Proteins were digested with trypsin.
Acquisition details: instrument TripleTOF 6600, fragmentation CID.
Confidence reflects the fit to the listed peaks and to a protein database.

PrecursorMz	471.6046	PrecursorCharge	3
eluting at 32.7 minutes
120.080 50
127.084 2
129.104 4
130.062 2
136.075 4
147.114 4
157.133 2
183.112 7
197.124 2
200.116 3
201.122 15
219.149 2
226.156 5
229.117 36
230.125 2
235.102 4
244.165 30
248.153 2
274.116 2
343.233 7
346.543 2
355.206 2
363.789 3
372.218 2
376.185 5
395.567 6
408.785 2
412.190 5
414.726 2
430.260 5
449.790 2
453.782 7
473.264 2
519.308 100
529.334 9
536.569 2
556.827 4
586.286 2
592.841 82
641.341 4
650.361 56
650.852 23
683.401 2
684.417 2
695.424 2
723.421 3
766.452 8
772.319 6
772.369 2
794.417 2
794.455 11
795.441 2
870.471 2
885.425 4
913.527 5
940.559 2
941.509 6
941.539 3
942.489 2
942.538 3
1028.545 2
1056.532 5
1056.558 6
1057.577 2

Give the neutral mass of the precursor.
Take the m/z, subtract 1.00728, multiply what remains by 3, and you get 1411.792 Da.

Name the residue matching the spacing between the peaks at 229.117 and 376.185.
They sit 147.068 apart, and that matches phenylalanine (F) (residue mass 147.068).

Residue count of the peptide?
Its length is 13 residues.

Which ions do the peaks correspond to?
y1 147.114 | y2 244.165 | y4 372.218 | y5 473.264 | y7 683.401 | y9 940.559 | y10++ 519.308 | y10+++ 346.543 | y11++ 592.841 | y12++ 650.361 | b2 229.117 | b3 376.185 | y2-H2O 226.156 | y12-H2O++ 641.341 | a2 201.122 | int. PTR 355.206 | F immonium 120.080

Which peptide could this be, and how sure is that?
LDFPTRPLTGAPK (99%)